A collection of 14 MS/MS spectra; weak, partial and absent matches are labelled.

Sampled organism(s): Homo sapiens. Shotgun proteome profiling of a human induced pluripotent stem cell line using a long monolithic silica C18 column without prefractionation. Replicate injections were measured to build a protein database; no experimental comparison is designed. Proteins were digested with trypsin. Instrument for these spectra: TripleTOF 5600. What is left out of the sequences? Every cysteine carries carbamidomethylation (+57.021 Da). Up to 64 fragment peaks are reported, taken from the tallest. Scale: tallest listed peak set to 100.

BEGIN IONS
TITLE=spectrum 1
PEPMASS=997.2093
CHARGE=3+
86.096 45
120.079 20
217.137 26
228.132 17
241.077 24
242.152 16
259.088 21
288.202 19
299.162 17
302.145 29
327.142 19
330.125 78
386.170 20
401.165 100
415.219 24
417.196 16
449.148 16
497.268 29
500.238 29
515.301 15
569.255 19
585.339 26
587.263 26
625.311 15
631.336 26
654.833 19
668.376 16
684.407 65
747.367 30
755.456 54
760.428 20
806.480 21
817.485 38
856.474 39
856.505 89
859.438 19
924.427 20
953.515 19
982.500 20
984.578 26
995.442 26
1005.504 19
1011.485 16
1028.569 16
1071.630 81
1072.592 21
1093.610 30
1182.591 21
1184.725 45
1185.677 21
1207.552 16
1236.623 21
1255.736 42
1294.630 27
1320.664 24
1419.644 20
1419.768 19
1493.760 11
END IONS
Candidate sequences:
1. [Acetyl]-TDAAVSFAKDFLAGGVAAAISKTAVAPIER - fairly high
Share of listed intensity explained: 49% | Organism: Homo sapiens | Stretches of unproven order: T1-D2, F7-L12, A13-G15, V16-A18, A19-I20, A26-R30
Peak assignments: 585.339: y5, 684.407: y6, 755.456: y7, 856.474: y8, 984.578: y9, 1071.630: y10, 1255.736: y12, 259.088: b2, 330.125: b3, 401.165: b4, 500.238: b5, 587.263: b6, 654.833: b12^2, 747.367: b15^2, 497.268: y4-NH3, 241.077: b2-H2O, 569.255: b6-H2O, 859.438: b18-NH3^2, 242.152: int AAV, 86.096: Imm-L/I, 120.079: Imm-F

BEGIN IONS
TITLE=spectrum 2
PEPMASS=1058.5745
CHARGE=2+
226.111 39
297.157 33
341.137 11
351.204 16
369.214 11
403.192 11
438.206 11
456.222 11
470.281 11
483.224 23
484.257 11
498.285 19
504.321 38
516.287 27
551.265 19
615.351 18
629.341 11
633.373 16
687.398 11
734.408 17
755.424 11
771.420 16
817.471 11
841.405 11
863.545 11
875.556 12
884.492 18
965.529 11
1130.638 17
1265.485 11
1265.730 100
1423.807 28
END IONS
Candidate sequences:
1. GEPGAAPLSAPAFSLVFPFLK - fairly high
Share of listed intensity explained: 51% | Organism: Homo sapiens | Stretches of unproven order: G1-A6, P7-L8, S9-A10, P11-S14, L15-F17, P18-K21
Peak assignments: 504.321: y4, 863.545: y7, 1265.730: y11, 633.373: y11^2, 1423.807: y13, 817.471: y15^2, 483.224: b6, 297.157: int PGAA, 369.214: int APLS, 516.287: int PAFSL, 615.351: int PAFSLV

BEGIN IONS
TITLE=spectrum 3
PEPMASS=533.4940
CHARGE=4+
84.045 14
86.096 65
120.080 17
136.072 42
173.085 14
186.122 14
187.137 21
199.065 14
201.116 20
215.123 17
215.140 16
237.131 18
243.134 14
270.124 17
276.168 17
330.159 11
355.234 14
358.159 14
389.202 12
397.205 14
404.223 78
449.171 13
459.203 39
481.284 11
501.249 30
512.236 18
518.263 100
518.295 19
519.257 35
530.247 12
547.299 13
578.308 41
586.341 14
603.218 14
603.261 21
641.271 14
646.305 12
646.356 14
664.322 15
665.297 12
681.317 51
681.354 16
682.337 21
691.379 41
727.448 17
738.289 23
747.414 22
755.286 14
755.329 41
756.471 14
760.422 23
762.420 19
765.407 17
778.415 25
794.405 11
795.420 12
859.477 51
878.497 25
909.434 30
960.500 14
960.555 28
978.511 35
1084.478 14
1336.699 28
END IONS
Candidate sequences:
1. TAFDDAIAELDTLNEDSYK - fairly high
Share of listed intensity explained: 15% | Organism: Homo sapiens | Stretches of unproven order: T1-L10, D11-L13, S17-K19
Peak assignments: 397.205: y3, 512.236: y4, 641.271: y5, 755.329: y6, 1084.478: y9, 738.289: y6-NH3, 84.045: Imm-E-H2O, 86.096: Imm-L/I, 120.080: Imm-F

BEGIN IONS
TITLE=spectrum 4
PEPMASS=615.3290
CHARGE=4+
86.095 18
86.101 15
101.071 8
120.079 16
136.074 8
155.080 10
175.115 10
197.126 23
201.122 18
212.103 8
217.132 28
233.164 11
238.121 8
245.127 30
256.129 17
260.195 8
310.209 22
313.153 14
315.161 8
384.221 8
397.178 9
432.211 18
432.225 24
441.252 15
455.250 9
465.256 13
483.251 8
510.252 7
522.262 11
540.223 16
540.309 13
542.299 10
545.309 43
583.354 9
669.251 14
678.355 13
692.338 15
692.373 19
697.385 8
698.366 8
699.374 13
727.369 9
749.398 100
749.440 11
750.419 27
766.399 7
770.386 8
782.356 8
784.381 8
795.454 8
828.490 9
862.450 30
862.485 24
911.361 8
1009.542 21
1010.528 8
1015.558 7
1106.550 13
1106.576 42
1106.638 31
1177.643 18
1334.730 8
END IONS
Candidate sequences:
1. ATTPVIMVGPGTGVAPFIGFIQER - fairly high
Share of listed intensity explained: 38% | Organism: Homo sapiens | Stretches of unproven order: A1-I6, M7-V14, A15-P16, Q22-R24
Peak assignments: 432.225: y3, 545.309: y4, 692.373: y5, 749.398: y6, 862.485: y7, 1009.542: y8, 1177.643: y10, 583.354: b6, 155.080: b2-H2O, 256.129: b3-H2O, 795.454: b8-H2O, 1334.730: b15-H2O, 212.103: int GPG, 313.153: int GPGT, 465.256: int FIGF, 86.095: Imm-L/I, 101.071: Imm-Q, 120.079: Imm-F

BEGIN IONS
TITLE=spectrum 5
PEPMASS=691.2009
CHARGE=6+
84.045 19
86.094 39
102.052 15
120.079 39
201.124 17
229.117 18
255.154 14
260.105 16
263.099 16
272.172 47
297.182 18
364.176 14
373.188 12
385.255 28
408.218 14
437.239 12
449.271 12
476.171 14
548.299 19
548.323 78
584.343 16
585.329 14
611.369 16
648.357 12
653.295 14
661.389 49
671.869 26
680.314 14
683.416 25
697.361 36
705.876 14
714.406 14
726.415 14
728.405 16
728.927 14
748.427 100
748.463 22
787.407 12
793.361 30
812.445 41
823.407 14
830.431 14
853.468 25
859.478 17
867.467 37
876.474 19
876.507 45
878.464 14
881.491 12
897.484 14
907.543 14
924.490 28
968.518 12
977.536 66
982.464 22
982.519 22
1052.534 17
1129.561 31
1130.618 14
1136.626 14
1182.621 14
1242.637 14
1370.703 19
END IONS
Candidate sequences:
1. TGKPLSVELGPGIMGAIFDGIQRPLSDISSQTQSIYIPR - fairly high
Share of listed intensity explained: 43% | Organism: Homo sapiens | Stretches of unproven order: T1-S6, L9-G12, I13-Q31, S34-I35, P38-R39
Peak assignments: 272.172: y2, 385.255: y3, 548.323: y4, 748.427: y6, 876.507: y7, 977.536: y8, 584.343: b6, 683.416: b7, 812.445: b8, 1136.626: b12, 859.478: y7-NH3, 876.474: b18-NH3^2, 260.105: int MGA, 373.188: int IMGA, 84.045: Imm-E-H2O, 86.094: Imm-L/I, 120.079: Imm-F

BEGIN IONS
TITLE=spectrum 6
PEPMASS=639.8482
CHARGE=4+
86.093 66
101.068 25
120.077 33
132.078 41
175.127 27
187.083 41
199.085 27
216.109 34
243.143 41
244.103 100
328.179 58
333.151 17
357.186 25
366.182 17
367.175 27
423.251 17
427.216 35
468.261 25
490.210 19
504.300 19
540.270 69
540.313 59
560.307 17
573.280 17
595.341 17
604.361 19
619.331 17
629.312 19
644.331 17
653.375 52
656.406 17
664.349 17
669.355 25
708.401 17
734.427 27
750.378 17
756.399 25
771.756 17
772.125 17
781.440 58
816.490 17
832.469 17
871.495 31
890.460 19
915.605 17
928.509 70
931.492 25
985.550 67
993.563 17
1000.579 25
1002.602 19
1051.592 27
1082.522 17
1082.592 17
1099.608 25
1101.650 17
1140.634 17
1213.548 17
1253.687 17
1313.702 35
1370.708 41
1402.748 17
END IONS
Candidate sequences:
1. GWLVDLLNKFGTLNGFQILHDR - fairly high
2. GWLVDLINKFGTLNGFQILHDR - very low
Share of listed intensity explained: 20% | Stretches of unproven order: G1-W2, V4-D5, L6-F10, T12-G15, I18-R22
Peak assignments (top candidate): 653.375: y5, 781.440: y6, 928.509: y7, 1313.702: y11, 1370.708: y12, 993.563: y17^2, 771.756: y20^3, 357.186: b3, 1082.522: y9-NH3, 750.378: y13-H2O^2, 664.349: b12-NH3^2

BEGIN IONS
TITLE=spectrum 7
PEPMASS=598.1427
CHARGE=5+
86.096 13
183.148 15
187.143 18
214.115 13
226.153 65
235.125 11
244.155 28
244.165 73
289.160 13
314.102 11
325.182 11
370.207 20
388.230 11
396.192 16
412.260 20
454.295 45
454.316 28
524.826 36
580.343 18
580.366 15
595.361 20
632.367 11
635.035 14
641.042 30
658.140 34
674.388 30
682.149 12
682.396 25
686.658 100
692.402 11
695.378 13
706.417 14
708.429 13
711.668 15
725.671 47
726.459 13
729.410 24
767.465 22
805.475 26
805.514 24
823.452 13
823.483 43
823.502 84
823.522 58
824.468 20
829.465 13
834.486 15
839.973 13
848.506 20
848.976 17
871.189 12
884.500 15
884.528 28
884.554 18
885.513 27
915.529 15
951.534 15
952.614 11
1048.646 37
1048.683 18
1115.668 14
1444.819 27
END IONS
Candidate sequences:
1. SGVNSELVKRILNFLMHPKPSGKPLPK - low
Peak assignments: 244.165: y2, 454.295: y4, 726.459: y7, 823.502: y8, 412.260: y8^2, 1048.646: y10, 524.826: y10^2, 767.465: y20^3, 226.153: y2-H2O, 708.429: y7-H2O, 706.417: y13-H2O^2, 370.207: int KPSG, 580.343: int PSGKPL, 86.096: Imm-L/I

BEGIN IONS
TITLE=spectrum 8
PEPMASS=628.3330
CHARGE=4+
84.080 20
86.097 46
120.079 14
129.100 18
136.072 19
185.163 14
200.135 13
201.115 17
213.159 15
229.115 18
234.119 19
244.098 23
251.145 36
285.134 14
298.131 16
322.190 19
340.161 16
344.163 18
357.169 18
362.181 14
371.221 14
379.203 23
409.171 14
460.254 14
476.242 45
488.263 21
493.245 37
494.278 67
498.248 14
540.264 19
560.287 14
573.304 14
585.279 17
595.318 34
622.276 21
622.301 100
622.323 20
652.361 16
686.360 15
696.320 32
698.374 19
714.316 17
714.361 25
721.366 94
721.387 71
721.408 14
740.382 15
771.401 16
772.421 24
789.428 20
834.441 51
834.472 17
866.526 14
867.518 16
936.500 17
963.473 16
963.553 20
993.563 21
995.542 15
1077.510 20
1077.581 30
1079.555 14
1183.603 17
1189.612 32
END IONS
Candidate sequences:
1. LHAATPPTFGVDLINELVENFGR - high
Share of listed intensity explained: 43% | Organism: Homo sapiens | Stretches of unproven order: L1-H2, A4-T5, P6-T8, G10-D12, L13-N15, F21-R23
Peak assignments: 379.203: y3, 493.245: y4, 622.301: y5, 721.366: y6, 834.441: y7, 963.473: y8, 652.361: y11^2, 251.145: b2, 322.190: b3, 494.278: b5, 789.428: b8, 936.500: b9, 362.181: y3-NH3, 573.304: b6-H2O, 771.401: b8-H2O, 488.263: b10-H2O^2, 1189.612: b12-H2O, 213.159: int LV, 86.097: Imm-L/I, 120.079: Imm-F

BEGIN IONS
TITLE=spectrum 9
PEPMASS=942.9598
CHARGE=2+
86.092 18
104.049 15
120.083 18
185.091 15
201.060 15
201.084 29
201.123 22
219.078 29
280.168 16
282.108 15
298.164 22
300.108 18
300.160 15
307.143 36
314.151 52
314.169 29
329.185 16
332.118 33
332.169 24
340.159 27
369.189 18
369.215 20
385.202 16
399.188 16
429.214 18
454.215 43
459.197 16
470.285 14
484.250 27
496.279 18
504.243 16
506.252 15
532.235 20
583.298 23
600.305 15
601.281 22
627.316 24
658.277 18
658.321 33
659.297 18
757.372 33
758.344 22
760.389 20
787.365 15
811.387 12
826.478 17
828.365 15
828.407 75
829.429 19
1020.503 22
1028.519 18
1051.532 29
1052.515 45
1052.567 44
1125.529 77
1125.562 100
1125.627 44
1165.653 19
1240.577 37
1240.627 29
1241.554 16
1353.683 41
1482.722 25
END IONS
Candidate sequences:
1. MSIAELDPSIAVGFFCK - high
Share of listed intensity explained: 40% | Organism: Homo sapiens | Stretches of unproven order: M1-S2, S9-I10, V12-G13, C16-K17
Peak assignments: 307.143: y2, 454.215: y3, 601.281: y4, 757.372: y6, 828.407: y7, 1028.519: y9, 1125.562: y10, 1240.627: y11, 1353.683: y12, 1482.722: y13, 219.078: b2, 332.169: b3, 532.235: b5, 811.387: y7-NH3, 506.252: y9-NH3^2, 314.151: b3-H2O, 627.316: b6-H2O, 314.169: int IAE, 369.215: int PSIA, 120.083: Imm-F

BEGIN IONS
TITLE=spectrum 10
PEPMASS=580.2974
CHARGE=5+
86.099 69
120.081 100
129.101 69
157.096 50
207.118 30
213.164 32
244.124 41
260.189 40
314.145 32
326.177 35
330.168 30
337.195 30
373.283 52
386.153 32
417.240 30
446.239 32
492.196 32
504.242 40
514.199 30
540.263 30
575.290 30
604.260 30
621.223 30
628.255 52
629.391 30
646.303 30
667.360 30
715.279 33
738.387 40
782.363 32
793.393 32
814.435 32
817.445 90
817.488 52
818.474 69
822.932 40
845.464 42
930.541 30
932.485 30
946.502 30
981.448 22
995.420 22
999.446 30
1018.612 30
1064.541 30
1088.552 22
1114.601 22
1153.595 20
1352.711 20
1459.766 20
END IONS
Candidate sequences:
1. GVSLPLGFTFSFPCQQNSLDESILLK - low
Peak assignments: 373.283: y3, 930.541: y8, 822.932: y14^2, 157.096: b2, 244.124: b3, 1114.601: y10-NH3, 1088.552: b11-H2O, 129.101: a2, 715.279: int PCQQNS, 86.099: Imm-L/I, 120.081: Imm-F

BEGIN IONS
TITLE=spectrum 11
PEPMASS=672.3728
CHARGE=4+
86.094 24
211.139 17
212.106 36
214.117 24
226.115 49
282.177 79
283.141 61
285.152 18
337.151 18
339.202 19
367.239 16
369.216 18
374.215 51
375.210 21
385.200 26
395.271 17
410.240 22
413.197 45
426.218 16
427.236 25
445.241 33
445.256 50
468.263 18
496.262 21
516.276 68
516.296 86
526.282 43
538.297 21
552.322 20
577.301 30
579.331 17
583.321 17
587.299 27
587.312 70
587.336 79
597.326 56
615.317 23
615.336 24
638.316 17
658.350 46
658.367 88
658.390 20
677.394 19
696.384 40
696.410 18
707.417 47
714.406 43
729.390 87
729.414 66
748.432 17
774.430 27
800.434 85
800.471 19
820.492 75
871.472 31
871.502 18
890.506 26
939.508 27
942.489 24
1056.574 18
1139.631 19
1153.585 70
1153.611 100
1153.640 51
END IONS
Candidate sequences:
1. ETSLLAVPGALSPLAIPNAAAAAAAAAAGR - fairly high
Share of listed intensity explained: 49% | Organism: Homo sapiens | Stretches of unproven order: E1-A6, P8-A10, L11-S12, P13-I16, N18-A19, A27-R30
Peak assignments: 374.215: y4, 445.256: y5, 516.296: y6, 587.336: y7, 658.367: y8, 729.390: y9, 800.434: y10, 871.472: y11, 1056.574: y13, 1153.611: y14, 577.301: y14^2, 774.430: y18^2, 615.336: b6, 714.406: b7, 939.508: b10, 1139.631: b12, 413.197: b4-H2O, 526.282: b5-H2O, 597.326: b6-H2O, 696.384: b7-H2O, 214.117: int AAA, 283.141: int PNA, 339.202: int PGAL, 369.216: int ALSP, 86.094: Imm-L/I

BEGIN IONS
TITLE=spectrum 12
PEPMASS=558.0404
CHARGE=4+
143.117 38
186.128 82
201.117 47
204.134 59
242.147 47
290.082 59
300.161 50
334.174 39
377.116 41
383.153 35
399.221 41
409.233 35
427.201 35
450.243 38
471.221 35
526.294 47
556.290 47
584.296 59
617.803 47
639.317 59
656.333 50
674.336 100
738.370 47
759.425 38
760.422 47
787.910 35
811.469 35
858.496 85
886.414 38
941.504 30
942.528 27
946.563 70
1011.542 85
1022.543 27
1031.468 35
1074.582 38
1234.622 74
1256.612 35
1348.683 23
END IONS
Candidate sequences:
1. NVAADIAVQLCESVANKLEGK - fairly high
Share of listed intensity explained: 38% | Organism: Homo sapiens | Stretches of unproven order: N1-D5, E12-S13, A15-E19, G20-K21
Peak assignments: 204.134: y2, 759.425: y7, 858.496: y8, 1074.582: y10, 1234.622: y11, 617.803: y11^2, 674.336: y12^2, 738.370: y13^2, 787.910: y14^2, 471.221: b5, 584.296: b6, 242.147: int VAA, 399.221: int DIAV

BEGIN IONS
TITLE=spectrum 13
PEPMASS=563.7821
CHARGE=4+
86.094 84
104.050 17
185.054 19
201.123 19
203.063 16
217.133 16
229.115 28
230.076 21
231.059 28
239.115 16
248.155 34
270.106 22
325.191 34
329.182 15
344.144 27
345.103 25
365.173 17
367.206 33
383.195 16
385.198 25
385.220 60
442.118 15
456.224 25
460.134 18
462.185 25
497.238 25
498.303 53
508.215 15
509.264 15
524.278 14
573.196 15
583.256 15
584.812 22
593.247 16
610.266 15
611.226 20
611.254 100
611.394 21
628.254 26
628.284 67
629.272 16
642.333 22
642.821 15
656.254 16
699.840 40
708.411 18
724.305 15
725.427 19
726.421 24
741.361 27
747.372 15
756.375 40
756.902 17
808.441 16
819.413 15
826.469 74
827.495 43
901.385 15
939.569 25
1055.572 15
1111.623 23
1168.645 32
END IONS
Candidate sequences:
1. DGPLNMILDDGGDLTNLIHTK - high
Share of listed intensity explained: 63% | Organism: Homo sapiens | Stretches of unproven order: D1-P3, G12-D13, H19-K21
Peak assignments: 385.220: y3, 498.303: y4, 611.394: y5, 725.427: y6, 826.469: y7, 939.569: y8, 1111.623: y10, 1168.645: y11, 584.812: y11^2, 642.333: y12^2, 699.840: y13^2, 756.375: y14^2, 270.106: b3, 383.195: b4, 497.238: b5, 628.284: b6, 741.361: b7, 367.206: y3-H2O, 708.411: y6-NH3, 747.372: y14-H2O^2, 610.266: b6-H2O, 611.254: b6-NH3, 230.076: int DGG, 231.059: int DD, 239.115: int HT, 329.182: int LTN, 344.144: int LDD, 345.103: int DDGG, 456.224: int PLNM, 86.094: Imm-L/I, 104.050: Imm-M

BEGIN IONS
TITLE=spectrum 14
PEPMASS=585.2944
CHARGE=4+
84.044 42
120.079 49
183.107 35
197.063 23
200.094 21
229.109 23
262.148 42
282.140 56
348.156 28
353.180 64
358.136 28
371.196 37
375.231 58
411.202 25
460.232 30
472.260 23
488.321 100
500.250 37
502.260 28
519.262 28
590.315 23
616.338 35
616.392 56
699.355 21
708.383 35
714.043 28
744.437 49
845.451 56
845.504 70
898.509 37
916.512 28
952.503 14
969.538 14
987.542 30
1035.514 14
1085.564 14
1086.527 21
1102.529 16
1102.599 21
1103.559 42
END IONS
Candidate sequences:
1. EVAAFAQFGSDLDAATQQLLSR - fairly high
Share of listed intensity explained: 50% | Organism: Homo sapiens | Stretches of unproven order: E1-A4, F5-L12, A15-T16, S21-R22
Peak assignments: 262.148: y2, 375.231: y3, 488.321: y4, 744.437: y6, 916.512: y8, 987.542: y9, 1102.599: y10, 371.196: b4, 898.509: y8-H2O, 969.538: y9-H2O, 1085.564: y10-NH3, 282.140: b3-H2O, 353.180: b4-H2O, 500.250: b5-H2O, 699.355: b7-H2O, 84.044: Imm-E-H2O, 120.079: Imm-F